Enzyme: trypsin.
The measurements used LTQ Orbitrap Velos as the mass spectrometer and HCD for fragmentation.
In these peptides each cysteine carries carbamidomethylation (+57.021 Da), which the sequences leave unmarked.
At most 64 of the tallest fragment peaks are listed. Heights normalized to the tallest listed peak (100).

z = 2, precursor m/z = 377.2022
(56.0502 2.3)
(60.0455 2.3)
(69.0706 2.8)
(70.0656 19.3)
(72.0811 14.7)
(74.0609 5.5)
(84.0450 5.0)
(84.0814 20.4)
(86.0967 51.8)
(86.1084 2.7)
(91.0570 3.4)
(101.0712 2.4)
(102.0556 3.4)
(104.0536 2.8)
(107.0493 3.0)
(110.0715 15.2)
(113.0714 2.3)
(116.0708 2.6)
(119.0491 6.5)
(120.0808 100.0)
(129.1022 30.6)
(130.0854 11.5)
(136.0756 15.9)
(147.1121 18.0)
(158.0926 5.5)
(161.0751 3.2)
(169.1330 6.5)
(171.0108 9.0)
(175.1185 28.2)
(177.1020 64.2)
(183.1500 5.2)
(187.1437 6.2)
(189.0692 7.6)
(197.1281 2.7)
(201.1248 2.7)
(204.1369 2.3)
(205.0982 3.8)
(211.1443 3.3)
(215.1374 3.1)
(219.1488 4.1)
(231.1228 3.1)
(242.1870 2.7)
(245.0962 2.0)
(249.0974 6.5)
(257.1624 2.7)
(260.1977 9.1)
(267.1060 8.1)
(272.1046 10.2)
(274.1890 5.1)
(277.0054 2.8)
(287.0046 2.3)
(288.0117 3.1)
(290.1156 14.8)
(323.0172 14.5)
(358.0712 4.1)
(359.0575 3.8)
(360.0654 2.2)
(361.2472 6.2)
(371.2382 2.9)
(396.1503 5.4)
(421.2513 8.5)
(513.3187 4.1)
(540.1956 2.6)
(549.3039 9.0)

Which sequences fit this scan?
GFGMTLK
ID confidence: probable, 90%

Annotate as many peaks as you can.
120.0808 F immonium, 177.1020 a2, 86.0967 L/I immonium, 129.1022 y1-18, 84.0814 K-17 immonium, 147.1121 y1, 290.1156 GMT internal, 130.0854 y1-17, 272.1046 GMT-18 internal, 260.1977 y2, 549.3039 y5, 189.0692 GM internal, 361.2472 y3, 187.1437 TL-28 internal, 74.0609 T immonium, 205.0982 b2, 161.0751 GM-28 internal, 215.1374 TL internal, 104.0536 M immonium, 242.1870 y2-18, 197.1281 TL-18 internal

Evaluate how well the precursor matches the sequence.
The mass error is +1.0 ppm, as the calculated m/z is 377.2018.

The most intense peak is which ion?
m/z 120.0808 is due to F immonium, that is, the immonium ion of phenylalanine.

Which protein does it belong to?
Cap-specific mRNA (nucleoside-2'-O-)-methyltransferase 1 (Cmtr1, Q9DBC3), residues 296 to 302.

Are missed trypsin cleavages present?
None.